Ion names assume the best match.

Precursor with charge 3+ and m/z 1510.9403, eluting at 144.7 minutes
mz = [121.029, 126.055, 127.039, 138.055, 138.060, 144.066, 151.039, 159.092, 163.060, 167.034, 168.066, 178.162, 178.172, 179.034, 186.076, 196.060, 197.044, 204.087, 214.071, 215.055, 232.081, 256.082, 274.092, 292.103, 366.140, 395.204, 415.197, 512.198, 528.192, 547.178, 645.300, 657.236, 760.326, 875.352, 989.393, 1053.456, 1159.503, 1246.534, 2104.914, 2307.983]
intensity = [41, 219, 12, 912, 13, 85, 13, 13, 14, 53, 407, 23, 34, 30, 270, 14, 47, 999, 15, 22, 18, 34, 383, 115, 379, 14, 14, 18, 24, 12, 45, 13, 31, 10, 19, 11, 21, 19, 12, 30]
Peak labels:
395.204 → y3
645.300 → y5
760.326 → y6
875.352 → y7
989.393 → y8
1159.503 → y10
1246.534 → y11
415.197 → b3
138.055 → HexNAc fragment oxonium
144.066 → HexNAc fragment oxonium
168.066 → HexNAc-2H2O oxonium
186.076 → HexNAc-H2O oxonium
204.087 → HexNAc oxonium
366.140 → HexHexNAc oxonium
512.198 → HexHexNAcFuc oxonium
528.192 → Hex2HexNAc oxonium
2104.914 → Y0
2307.983 → Y1
159.092 → imm(W)
Interpretation: LDWLGNC(cam)SGLNDDSYGYR, glycosylated (about 2426 Da of glycan, composition uncertain)
Conf.: probable, 90%
Observed mass: 4529.799 Da

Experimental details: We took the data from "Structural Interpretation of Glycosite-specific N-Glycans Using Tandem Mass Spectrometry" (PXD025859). Sample conditions: organism: Mus musculus; material: brain; treatment: untreated; extract: C18 desalting, MAX then HILIC glycopeptide enrichment. Digest: trypsin. Instrument: Orbitrap Fusion Lumos (fragmentation by HCD).